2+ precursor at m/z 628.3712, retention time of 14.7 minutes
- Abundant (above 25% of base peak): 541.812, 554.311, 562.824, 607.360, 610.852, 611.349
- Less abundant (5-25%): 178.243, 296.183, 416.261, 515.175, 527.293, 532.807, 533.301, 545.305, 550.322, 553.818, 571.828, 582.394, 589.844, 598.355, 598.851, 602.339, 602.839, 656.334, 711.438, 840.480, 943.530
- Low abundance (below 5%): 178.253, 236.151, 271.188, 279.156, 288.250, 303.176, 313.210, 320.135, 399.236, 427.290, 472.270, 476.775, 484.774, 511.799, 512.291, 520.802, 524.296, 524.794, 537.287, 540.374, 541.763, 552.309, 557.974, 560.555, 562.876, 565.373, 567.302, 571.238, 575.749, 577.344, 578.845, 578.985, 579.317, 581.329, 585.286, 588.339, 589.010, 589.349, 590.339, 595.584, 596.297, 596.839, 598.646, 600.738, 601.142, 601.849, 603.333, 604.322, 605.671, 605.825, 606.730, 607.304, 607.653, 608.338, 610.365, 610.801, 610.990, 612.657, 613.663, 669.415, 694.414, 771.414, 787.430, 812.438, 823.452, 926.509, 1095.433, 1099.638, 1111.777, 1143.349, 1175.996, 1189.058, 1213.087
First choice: RRRLEEQRL (confidence 99%)
Modified residues: none | Theoretical neutral mass: 1254.7269 Da | Share of listed intensity explained: 51% | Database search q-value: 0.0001 | Protein match: MAP7 domain-containing protein 1 (MAP7D1, Q3KQU3) | Position in protein: 179-187 | Organism: Homo sapiens | Neutral mass: 1254.728 Da | Residues the ladder does not order: none
Labelled peaks: 562.824 b8²⁺; 541.812 y8-NH3²⁺; 554.311 b8-NH3²⁺; 545.305 y4; 550.322 y8²⁺; 711.438 b5; 553.818 b8-H2O²⁺; 527.293 y4-H2O; 416.261 y3; 656.334 y5-H2O; 582.394 b4; 943.530 y7; 296.183 b2-NH3; 840.480 b6; 926.509 y7-NH3; 787.430 y6; 484.774 b7²⁺; 694.414 b5-NH3; 565.373 b4-NH3; 823.452 b6-NH3; 1099.638 y8; 313.210 b2; 399.236 y3-NH3; 472.270 y7²⁺

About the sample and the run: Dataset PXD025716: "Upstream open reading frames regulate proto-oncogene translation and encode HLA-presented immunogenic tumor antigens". The sample was prepared from Homo sapiens. Sample conditions: material: CD34-enriched hematopoietic progenitor cells from mobilized blood; clinical group: benign (no hematological malignancy); extract: HLA class I peptides (W6/32 immunoaffinity); method: nano-LC-MS/MS, Orbitrap Fusion Lumos, CID, positive. Digestion: none; peptides measured without protease treatment. Fragmentation technique: CID.